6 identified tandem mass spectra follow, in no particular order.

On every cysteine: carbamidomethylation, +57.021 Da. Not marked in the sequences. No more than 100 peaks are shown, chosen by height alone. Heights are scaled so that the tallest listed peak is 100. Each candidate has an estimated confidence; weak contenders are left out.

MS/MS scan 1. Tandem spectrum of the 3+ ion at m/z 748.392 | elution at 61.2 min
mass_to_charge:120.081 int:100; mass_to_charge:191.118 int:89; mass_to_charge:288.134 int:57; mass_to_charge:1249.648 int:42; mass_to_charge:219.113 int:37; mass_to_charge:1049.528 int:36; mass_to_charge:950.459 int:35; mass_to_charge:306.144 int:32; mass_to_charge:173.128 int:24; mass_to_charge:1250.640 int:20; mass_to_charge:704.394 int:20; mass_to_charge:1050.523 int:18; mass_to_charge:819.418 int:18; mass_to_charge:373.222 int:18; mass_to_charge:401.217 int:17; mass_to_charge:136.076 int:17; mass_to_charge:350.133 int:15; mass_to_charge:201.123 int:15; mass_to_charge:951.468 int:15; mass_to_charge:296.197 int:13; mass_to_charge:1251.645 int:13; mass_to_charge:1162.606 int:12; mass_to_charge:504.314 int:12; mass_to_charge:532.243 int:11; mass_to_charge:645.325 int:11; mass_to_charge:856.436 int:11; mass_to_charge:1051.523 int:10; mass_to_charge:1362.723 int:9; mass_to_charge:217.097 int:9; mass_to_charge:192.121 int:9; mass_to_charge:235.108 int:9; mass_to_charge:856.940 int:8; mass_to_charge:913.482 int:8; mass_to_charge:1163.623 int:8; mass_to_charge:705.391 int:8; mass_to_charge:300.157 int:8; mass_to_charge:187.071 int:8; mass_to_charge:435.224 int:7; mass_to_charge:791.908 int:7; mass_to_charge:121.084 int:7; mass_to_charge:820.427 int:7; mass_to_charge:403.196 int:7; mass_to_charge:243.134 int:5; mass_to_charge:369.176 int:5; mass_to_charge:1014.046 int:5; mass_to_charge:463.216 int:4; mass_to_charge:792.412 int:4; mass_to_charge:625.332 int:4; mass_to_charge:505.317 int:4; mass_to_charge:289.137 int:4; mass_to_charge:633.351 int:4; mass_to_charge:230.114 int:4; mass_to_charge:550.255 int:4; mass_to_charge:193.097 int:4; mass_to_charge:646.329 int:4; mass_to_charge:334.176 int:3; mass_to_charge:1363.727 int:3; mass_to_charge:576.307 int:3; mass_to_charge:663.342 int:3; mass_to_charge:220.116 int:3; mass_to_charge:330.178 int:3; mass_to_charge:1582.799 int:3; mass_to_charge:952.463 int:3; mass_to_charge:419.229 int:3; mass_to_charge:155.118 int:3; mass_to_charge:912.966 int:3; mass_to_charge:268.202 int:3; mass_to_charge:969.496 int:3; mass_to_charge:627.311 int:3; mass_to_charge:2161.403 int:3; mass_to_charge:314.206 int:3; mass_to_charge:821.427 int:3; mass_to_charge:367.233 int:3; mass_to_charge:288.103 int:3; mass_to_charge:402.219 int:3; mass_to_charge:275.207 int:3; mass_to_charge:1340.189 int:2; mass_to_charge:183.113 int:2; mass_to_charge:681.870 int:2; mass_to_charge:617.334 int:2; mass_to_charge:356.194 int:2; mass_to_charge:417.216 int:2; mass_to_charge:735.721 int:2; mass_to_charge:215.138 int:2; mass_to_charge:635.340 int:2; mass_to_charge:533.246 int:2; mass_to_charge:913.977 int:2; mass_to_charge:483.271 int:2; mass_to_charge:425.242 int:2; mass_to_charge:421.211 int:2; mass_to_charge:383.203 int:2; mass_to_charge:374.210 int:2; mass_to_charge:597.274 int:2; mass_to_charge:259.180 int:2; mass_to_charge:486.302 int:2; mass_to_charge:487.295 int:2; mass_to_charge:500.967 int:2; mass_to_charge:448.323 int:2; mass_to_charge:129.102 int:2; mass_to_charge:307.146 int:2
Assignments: 275.207 [y2], 504.314 [y4], 633.351 [y5], 704.394 [y6], 819.418 [y7], 950.459 [y8], 1049.528 [y9], 1162.606 [y10], 1249.648 [y11], 625.332 [y11^2], 1362.723 [y12], 681.870 [y12^2], 1582.799 [y14], 791.908 [y14^2], 856.436 [y15^2], 912.966 [y16^2], 969.496 [y17^2], 219.113 [b2], 306.144 [b3], 419.229 [b4], 129.102 [y1-18], 486.302 [y4-18], 487.295 [y4-17], 288.134 [b3-18], 401.217 [b4-18], 191.118 [a2], 173.128 [internal SL-28], 183.113 [internal SL-18], 187.071 [internal EG], 201.123 [internal SL], 215.138 [internal IE-28], 217.097 [internal FS-18], 230.114 [internal TQ], 235.108 [internal FS], 243.134 [internal IE], 296.197 [internal SLI-18], 300.157 [internal IEG], 314.206 [internal SLI], 334.176 [internal GYI], 350.133 [internal EGY], 463.216 [internal IEGY], 120.081 [imm(F)], 136.076 [imm(Y)], 121.084 [imm(F) 13C], 192.121 [a2 13C], 220.116 [b2 13C], 289.137 [b3-18 13C], 307.146 [b3 13C], 402.219 [b4-18 13C], 505.317 [y4 13C], 705.391 [y6 13C], 792.412 [y14^2 13C], 820.427 [y7 13C], 821.427 [y7 13C2], 856.940 [y15^2 13C], 951.468 [y8 13C], 952.463 [y8 13C2], 1050.523 [y9 13C], 1051.523 [y9 13C2], 1363.727 [y12 13C]
Proposed sequence: AFSLIEGYISIVMDAETQKK [0.99]
Source protein: Cytosolic arginine sensor for mTORC1 subunit 1 (CASTOR1, Q8WTX7)

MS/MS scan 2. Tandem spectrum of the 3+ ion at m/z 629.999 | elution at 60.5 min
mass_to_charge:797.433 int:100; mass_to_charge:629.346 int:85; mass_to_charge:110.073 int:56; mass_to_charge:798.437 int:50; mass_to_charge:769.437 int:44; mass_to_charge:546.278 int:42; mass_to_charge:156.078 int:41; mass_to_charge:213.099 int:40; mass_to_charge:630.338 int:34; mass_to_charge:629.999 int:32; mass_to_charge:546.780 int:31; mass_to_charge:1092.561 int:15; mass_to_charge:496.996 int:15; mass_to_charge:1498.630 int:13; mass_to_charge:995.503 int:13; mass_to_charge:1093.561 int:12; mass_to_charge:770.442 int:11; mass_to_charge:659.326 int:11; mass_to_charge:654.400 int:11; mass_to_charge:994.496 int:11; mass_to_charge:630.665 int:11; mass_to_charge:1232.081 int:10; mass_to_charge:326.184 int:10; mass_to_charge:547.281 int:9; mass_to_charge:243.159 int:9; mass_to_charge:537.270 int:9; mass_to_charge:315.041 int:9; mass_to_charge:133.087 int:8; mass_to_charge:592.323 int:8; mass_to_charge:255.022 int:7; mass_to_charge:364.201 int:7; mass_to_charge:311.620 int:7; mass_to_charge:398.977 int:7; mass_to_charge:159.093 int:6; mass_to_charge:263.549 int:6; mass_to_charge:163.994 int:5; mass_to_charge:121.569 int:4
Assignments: 156.078 [y1], 213.099 [y2], 326.184 [y3], 659.326 [y5], 994.496 [y8], 546.278 [y9^2], 797.433 [b7], 537.270 [y9-18^2], 769.437 [a7], 629.999 [parent^3], 110.073 [imm(H)], 159.093 [imm(W)], 546.780 [y9^2 13C], 547.281 [y9^2 13C2], 630.338 [parent^3 13C], 770.442 [a7 13C], 798.437 [b7 13C], 995.503 [y8 13C]
Proposed sequence: DLRPFPAPPTHWFLGH [0.90]
Source protein: Cytochrome P450 4X1 (CYP4X1, Q8N118)

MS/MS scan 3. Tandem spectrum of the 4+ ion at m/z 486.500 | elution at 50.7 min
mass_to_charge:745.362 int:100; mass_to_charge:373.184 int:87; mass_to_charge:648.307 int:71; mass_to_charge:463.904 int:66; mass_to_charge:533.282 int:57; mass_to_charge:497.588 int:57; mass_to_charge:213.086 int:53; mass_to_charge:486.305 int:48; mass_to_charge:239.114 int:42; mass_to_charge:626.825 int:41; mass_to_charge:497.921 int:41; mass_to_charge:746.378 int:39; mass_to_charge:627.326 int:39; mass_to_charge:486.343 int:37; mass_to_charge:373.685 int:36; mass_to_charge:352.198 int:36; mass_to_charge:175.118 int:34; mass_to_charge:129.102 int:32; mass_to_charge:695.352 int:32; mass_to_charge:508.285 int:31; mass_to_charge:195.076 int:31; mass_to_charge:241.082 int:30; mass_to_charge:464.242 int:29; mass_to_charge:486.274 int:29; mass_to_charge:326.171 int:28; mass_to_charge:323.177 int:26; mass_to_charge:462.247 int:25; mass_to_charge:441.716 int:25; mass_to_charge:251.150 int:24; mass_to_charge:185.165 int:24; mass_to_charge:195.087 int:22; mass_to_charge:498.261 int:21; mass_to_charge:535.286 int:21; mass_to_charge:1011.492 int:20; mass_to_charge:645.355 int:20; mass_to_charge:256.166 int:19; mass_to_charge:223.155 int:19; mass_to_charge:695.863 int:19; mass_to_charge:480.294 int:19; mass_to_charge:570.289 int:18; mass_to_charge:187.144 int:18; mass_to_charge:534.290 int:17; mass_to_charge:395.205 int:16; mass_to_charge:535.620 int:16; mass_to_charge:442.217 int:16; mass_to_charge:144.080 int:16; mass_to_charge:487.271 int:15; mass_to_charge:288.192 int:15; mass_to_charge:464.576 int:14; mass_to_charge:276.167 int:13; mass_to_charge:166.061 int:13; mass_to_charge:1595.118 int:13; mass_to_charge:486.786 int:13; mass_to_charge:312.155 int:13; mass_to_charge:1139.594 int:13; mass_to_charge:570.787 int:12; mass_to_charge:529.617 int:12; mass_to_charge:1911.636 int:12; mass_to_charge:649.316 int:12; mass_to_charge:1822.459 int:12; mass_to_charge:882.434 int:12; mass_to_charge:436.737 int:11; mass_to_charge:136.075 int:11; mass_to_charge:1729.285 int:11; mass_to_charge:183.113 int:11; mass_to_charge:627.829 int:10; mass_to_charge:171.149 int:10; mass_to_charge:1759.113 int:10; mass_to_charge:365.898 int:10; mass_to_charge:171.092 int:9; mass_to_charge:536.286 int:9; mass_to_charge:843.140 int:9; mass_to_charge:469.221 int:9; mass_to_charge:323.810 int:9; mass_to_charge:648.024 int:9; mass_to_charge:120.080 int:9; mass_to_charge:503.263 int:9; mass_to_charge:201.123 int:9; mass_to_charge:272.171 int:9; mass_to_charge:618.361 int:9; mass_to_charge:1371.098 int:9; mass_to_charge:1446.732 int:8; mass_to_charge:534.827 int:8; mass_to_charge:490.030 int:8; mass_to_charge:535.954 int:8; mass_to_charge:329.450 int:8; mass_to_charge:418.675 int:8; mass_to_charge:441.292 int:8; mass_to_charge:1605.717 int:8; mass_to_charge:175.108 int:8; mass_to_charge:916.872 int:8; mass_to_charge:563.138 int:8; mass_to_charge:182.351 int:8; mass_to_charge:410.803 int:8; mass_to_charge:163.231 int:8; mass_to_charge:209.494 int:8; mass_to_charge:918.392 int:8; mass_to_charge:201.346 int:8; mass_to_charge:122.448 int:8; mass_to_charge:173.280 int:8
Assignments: 175.118 [y1], 276.167 [y2], 462.247 [y3], 533.282 [y4], 648.307 [y5], 745.362 [y6], 373.184 [y6^2], 441.716 [y7^2], 570.289 [y9^2], 626.825 [y10^2], 695.352 [y11^2], 463.904 [y11^3], 497.588 [y12^3], 535.286 [y13^3], 241.082 [b2], 213.086 [a2], 312.155 [a3], 223.155 [internal HL-28], 239.114 [internal TH], 251.150 [internal HL], 352.198 [internal LTH], 395.205 [internal KEH], 480.294 [internal THLK], 508.285 [internal HLKE], 373.685 [y6^2 13C], 442.217 [y7^2 13C], 464.242 [y11^3 13C], 464.576 [y11^3 13C2], 497.921 [y12^3 13C], 534.290 [y4 13C], 535.620 [y13^3 13C], 535.954 [y13^3 13C2], 536.286 [y13^3 13C3], 570.787 [y9^2 13C], 627.326 [y10^2 13C], 627.829 [y10^2 13C2]
Proposed sequence: [Gln->pyro-Glu]-QEVLTHLKEHPDAWTR [0.99]
Source protein: Exportin-1 (XPO1, O14980)

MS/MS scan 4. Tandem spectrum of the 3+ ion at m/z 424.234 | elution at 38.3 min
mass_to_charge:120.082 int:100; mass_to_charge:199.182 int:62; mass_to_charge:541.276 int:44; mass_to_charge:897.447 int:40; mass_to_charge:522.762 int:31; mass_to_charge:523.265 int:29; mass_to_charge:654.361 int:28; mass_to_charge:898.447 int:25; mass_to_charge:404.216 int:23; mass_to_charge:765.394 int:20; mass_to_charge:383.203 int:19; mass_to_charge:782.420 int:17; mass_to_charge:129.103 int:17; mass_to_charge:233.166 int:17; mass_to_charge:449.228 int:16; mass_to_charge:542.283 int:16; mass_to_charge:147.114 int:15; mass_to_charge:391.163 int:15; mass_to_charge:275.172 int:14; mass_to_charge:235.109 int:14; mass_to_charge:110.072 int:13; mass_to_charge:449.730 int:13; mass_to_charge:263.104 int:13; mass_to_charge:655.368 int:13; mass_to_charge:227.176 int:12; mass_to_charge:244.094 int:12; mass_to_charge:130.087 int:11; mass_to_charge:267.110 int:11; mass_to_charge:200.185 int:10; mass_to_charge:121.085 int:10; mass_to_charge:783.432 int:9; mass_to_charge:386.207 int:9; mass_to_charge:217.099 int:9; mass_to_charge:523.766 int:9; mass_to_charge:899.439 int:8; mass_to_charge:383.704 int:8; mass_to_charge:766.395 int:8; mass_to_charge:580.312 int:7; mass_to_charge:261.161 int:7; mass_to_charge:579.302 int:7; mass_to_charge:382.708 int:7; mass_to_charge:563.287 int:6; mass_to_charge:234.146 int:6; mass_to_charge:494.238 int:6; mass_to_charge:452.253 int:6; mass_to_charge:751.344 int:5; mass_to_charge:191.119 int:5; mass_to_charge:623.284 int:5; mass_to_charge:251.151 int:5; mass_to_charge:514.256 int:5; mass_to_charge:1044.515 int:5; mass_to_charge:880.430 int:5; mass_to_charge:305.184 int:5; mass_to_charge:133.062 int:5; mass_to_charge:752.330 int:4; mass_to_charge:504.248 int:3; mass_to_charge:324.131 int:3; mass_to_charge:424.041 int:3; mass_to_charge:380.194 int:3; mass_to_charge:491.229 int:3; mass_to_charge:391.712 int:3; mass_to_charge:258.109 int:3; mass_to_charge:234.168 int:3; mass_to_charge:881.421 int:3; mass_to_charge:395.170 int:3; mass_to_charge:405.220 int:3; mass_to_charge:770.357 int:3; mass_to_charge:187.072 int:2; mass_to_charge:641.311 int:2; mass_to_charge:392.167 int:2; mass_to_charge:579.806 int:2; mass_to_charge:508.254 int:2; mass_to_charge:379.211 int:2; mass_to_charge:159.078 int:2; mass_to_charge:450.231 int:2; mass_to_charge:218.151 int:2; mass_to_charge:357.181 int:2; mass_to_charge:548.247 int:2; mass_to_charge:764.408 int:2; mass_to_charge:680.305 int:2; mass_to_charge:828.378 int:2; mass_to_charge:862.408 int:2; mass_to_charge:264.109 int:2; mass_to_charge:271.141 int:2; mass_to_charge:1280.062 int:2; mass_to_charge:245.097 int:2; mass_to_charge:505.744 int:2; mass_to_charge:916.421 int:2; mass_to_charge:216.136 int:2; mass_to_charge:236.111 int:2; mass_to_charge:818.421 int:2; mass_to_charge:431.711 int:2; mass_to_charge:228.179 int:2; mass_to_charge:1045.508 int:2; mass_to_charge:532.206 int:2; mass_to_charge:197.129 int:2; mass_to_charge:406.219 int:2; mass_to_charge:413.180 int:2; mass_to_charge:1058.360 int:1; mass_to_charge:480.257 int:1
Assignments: 147.114 [y1], 218.151 [y2], 275.172 [y3], 404.216 [y4], 541.276 [y5], 271.141 [y5^2], 654.361 [y6], 782.420 [y7], 391.712 [y7^2], 897.447 [y8], 449.228 [y8^2], 1044.515 [y9], 522.762 [y9^2], 579.302 [y10^2], 227.176 [b2], 129.103 [y1-18], 130.087 [y1-17], 386.207 [y4-18], 764.408 [y7-18], 765.394 [y7-17], 382.708 [y7-18^2], 383.203 [y7-17^2], 199.182 [a2], 159.078 [internal EG-28], 187.072 [internal EG], 233.166 [internal LF-28], 235.109 [internal FD-28], 244.094 [internal DQ], 251.151 [internal LH], 258.109 [internal EGA], 261.161 [internal LF], 263.104 [internal FD], 267.110 [internal HE], 324.131 [internal HEG], 357.181 [internal DQL], 379.211 [internal QLH], 380.194 [internal LHE], 391.163 [internal FDQ], 395.170 [internal HEGA], 494.238 [internal DQLH], 504.248 [internal LFDQ], 508.254 [internal QLHE], 110.072 [imm(H)], 120.082 [imm(F)], 121.085 [imm(F) 13C], 200.185 [a2 13C], 228.179 [b2 13C], 234.168 [internal LF-28 13C], 236.111 [internal FD-28 13C], 245.097 [internal DQ 13C], 264.109 [internal FD 13C], 383.704 [y7-17^2 13C], 392.167 [internal FDQ 13C], 405.220 [y4 13C], 449.730 [y8^2 13C], 450.231 [y8^2 13C2], 523.265 [y9^2 13C], 523.766 [y9^2 13C2], 542.283 [y5 13C], 579.806 [y10^2 13C], 655.368 [y6 13C], 766.395 [y7-17 13C], 898.447 [y8 13C]
Proposed sequence: LLFDQLHEGAK [0.99]
Source protein: Protein-L-isoaspartate(D-aspartate) O-methyltransferase (PCMT1, P22061)

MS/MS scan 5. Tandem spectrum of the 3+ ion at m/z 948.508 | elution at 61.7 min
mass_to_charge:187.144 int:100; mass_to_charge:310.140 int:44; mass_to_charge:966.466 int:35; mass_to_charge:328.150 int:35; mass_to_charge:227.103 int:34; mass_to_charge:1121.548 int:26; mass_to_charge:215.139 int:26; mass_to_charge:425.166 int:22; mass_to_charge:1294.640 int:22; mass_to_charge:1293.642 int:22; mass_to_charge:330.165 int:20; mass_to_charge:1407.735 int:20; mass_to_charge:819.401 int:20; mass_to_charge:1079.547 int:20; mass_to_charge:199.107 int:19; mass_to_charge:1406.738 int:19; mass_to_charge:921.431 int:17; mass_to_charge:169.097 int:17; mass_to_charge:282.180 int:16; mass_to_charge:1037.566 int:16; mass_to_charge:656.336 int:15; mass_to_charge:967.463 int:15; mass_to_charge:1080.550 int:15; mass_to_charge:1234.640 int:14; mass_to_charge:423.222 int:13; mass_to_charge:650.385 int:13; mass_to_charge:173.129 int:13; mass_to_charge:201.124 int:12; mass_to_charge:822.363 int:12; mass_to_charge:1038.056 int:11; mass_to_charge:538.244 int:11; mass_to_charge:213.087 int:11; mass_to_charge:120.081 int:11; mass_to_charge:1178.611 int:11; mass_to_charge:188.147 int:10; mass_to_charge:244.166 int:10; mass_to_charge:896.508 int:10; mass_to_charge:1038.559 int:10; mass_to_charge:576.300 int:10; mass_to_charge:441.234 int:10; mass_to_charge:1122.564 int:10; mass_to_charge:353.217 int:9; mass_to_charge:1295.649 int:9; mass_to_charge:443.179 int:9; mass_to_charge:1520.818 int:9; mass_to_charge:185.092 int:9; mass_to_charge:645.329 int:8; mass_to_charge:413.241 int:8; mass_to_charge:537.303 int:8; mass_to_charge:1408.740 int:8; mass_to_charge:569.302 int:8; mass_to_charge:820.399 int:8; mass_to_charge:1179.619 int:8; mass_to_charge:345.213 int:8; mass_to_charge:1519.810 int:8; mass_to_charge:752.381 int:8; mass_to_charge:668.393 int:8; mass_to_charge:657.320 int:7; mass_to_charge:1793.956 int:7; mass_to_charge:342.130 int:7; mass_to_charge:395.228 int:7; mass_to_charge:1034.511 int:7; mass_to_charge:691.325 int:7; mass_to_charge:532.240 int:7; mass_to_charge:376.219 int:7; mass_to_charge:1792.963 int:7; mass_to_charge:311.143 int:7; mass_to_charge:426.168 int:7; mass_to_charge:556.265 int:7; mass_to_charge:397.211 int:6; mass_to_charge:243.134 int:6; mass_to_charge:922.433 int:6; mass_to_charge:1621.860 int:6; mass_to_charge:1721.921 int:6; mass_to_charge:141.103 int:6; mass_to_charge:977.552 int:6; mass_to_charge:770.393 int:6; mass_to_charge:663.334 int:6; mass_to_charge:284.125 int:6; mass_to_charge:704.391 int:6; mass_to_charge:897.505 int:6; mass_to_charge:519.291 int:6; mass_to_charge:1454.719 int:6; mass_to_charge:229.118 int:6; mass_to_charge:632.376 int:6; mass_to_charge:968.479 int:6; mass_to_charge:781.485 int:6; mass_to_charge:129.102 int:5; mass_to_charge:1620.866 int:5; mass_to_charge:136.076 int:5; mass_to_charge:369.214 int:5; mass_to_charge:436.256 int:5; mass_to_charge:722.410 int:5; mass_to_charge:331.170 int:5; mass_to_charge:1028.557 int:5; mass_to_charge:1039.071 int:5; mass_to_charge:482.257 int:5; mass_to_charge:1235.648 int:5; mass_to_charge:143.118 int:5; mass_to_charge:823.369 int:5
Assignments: 244.166 [y2], 345.213 [y3], 569.302 [y5], 656.336 [y6], 819.401 [y7], 966.466 [y8], 1079.547 [y9], 1178.611 [y10], 1293.642 [y11], 1406.738 [y12], 1519.810 [y13], 1620.866 [y14], 1721.921 [y15], 1792.963 [y16], 1037.566 [y19^2], 215.139 [b2], 330.165 [b3], 556.265 [b5], 657.320 [b6], 770.393 [b7], 129.102 [y1-18], 1028.557 [y19-18^2], 538.244 [b5-18], 752.381 [b7-18], 187.144 [a2], 282.180 [internal LPA], 310.140 [internal PET-18], 328.150 [internal PET], 342.130 [internal DPE], 353.217 [internal PAIA], 441.234 [internal PETL], 443.179 [internal DPET], 120.081 [imm(F)], 136.076 [imm(Y)], 188.147 [a2 13C], 311.143 [internal PET-18 13C], 331.170 [b3 13C], 820.399 [y7 13C], 967.463 [y8 13C], 1080.550 [y9 13C], 1179.619 [y10 13C], 1294.640 [y11 13C], 1295.649 [y11 13C2], 1407.735 [y12 13C], 1408.740 [y12 13C2], 1520.818 [y13 13C], 1621.860 [y14 13C], 1793.956 [y16 13C]
Proposed sequence: TLDPETLPAIATTLIDVLFYSHSTPK [0.99]
Source protein: Cytosolic arginine sensor for mTORC1 subunit 1 (CASTOR1, Q8WTX7)
Likely also present: SLIEGYISIVMDAETQK, 2+, precursor 948.98. Ions: 201.124 [b2], 376.219 [y3], 576.300 [y5], 663.334 [b6], 691.325 [y6], 822.363 [y7], 921.431 [y8], 1121.548 [y10], 1234.640 [y11], 1454.719 [y13]

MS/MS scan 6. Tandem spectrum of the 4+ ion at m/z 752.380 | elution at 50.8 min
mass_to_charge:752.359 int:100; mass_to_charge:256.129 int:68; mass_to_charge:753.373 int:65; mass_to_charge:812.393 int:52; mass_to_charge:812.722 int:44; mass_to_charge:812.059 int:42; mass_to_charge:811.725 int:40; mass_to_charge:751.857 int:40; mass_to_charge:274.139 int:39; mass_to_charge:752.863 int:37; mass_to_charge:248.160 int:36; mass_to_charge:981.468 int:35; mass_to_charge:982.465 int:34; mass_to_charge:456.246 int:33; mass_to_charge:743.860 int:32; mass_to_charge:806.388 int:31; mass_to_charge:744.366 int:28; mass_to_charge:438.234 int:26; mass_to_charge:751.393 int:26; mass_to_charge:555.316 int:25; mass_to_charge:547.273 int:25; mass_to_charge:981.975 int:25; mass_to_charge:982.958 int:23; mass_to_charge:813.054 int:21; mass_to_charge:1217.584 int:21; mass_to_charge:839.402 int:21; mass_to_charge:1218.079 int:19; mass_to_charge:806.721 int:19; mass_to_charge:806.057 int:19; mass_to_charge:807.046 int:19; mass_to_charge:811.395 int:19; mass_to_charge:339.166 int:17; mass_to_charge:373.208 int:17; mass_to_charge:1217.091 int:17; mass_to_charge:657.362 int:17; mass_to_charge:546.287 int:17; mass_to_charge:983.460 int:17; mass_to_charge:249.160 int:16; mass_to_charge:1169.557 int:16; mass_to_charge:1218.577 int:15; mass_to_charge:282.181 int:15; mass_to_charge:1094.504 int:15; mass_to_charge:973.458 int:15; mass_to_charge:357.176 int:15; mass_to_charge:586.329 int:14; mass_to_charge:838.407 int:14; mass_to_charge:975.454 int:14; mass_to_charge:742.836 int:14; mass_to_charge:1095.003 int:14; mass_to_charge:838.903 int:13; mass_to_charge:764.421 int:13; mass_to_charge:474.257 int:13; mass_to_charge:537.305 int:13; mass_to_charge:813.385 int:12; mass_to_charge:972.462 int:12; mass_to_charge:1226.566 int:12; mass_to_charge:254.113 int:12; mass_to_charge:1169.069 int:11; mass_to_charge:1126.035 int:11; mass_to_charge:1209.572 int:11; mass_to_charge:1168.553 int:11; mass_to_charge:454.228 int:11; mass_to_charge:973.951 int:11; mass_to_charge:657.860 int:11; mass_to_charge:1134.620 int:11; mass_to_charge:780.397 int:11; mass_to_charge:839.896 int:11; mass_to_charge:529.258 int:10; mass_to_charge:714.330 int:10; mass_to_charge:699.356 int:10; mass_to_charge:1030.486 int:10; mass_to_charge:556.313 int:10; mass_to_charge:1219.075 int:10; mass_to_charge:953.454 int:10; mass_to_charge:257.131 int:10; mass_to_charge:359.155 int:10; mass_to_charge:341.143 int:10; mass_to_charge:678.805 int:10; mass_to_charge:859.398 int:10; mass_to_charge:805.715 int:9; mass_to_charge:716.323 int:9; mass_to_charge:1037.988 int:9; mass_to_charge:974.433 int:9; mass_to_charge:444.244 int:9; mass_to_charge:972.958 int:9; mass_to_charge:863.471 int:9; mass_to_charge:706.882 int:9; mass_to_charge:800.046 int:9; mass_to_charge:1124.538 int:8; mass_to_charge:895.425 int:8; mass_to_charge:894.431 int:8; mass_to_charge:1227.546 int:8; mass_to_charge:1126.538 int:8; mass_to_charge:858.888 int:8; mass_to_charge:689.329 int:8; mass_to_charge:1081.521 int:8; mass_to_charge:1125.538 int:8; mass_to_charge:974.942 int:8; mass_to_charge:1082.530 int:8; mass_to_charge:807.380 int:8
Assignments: 248.160 [y2], 546.287 [y5], 838.407 [y14^2], 981.468 [y17^2], 1081.521 [y19^2], 1217.091 [y22^2], 811.725 [y22^3], 274.139 [b3], 373.208 [b4], 474.257 [b5], 529.258 [y5-17], 657.362 [y6-17], 972.462 [y17-18^2], 256.129 [b3-18], 456.246 [b5-18], 555.316 [b6-18], 359.155 [internal PSSS], 257.131 [b3-18 13C], 812.059 [y22^3 13C], 812.393 [y22^3 13C2], 812.722 [y22^3 13C3], 838.903 [y14^2 13C], 839.402 [y14^2 13C2], 839.896 [y14^2 13C3], 972.958 [y17-18^2 13C], 973.458 [y17-18^2 13C2], 981.975 [y17^2 13C], 1217.584 [y22^2 13C], 1218.079 [y22^2 13C2], 1218.577 [y22^2 13C3]
Proposed sequence: SSVVTVPSSSLGTQTYICNVNHKPSNTK as its M+1 isotope [0.85]

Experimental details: The sample derives from Homo sapiens. Fragmentation was carried out by HCD.